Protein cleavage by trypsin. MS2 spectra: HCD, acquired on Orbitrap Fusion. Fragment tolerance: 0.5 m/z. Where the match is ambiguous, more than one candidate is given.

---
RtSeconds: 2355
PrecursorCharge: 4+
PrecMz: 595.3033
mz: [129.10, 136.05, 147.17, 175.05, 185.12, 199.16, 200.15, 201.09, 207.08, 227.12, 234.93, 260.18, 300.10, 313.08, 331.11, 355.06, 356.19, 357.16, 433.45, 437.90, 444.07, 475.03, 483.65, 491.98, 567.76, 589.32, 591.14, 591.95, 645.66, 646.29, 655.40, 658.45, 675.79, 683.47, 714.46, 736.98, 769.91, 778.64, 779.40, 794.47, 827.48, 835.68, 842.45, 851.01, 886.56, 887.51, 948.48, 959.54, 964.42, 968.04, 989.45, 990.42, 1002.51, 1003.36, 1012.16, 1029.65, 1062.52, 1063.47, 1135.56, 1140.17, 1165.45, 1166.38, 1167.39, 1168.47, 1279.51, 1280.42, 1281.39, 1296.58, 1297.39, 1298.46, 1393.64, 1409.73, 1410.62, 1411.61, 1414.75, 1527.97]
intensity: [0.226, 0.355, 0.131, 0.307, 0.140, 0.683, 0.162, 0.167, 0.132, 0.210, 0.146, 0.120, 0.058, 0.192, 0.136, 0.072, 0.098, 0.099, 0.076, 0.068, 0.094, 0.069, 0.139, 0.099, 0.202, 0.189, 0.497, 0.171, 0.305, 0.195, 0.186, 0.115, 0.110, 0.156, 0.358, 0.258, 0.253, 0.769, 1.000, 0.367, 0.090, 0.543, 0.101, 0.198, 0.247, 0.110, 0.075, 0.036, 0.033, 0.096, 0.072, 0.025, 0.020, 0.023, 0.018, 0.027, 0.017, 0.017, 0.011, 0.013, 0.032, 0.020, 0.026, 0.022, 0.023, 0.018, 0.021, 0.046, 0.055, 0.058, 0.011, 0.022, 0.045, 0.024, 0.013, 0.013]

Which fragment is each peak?
y6^2+: 355.06
y7^2+ +R: 433.45
y8^2+ +T: 483.65
y11^2+ +ETL: 655.40
y12^2+ +Y: 736.98
y12^3+: 491.98
y13^2+ +D: 794.47
y14^2+ +L: 851.01
y14^3+: 567.76
y15^2+ +A: 886.56
y16^2+ +Y: 968.04
y16^3+: 645.66
b4: 444.07
b14^2+: 835.68
y8-18: 948.48
b2-18: 185.12
b5-18: 589.32
y1 or a2: 175.05
b3-18 or y2-18: 313.08
b3 or y2: 331.11
y17^3+ or b18^3+: 683.47
Y immonium: 136.05

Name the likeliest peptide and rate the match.
DSQLYALDYETLTRPHSGRR (99%)

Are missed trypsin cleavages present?
Cleavage was missed after R19, for a total of 1.

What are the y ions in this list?
y6, y7, y8, y11, y12, y13, y14, y15 and y16.

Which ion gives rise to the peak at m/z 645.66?
The ion observed at m/z 645.66 is y16^3+. It represents the last 16 residues (YALDYETLTRPHSGRR), charge 3+.

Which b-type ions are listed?
b4 and b14.